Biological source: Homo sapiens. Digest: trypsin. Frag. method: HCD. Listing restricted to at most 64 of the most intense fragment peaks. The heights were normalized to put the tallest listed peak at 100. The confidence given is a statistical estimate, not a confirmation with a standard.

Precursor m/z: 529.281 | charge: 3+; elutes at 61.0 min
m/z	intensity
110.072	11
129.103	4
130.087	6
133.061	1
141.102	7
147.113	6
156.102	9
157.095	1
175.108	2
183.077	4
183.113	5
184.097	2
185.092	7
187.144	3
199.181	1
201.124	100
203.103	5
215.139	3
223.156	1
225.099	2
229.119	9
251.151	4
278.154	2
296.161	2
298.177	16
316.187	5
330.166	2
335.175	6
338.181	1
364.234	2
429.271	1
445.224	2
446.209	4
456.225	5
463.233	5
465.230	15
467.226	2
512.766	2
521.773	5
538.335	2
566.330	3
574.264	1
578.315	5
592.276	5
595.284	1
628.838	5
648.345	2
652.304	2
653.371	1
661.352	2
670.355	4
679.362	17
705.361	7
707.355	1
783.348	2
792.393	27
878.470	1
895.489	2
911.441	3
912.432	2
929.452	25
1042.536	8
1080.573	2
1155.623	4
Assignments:
110.072  H immonium
129.103  y1-H2O
130.087  y1-NH3
147.113  y1
175.108  int(TT-CO)
185.092  int(TT-H2O)
187.144  int(IT-CO)
201.124  a2
203.103  int(TT)
215.139  int(IT)
223.156  int(LH-CO)
225.099  int(HS)
229.119  b2
251.151  int(LH)
278.154  y2
298.177  int(ITT-H2O)
316.187  int(ITT)
330.166  b3
335.175  y3
338.181  int(LHS)
364.234  int(LLH)
429.271  int(ITTL)
445.224  y4-H2O
446.209  y4-NH3
456.225  y8-H2O 2+
463.233  y4
465.230  y8 2+
467.226  int(HSLE)
512.766  y9-H2O 2+
521.773  y9 2+
574.264  y5-H2O
578.315  y10 2+
592.276  y5
628.838  y11 2+
670.355  y12-H2O 2+
679.362  y12 2+
705.361  y6
792.393  y7
911.441  y8-H2O
912.432  y8-NH3
929.452  y8
1042.536  y9
1155.623  y10
Proposed sequence: DITTLLHSLEQGMK
Chance of being right: 99%
Mods: none
Molecular formula: C68H116N18O23S
Protein's organism: Homo sapiens
Measured neutral mass: 1584.821 Da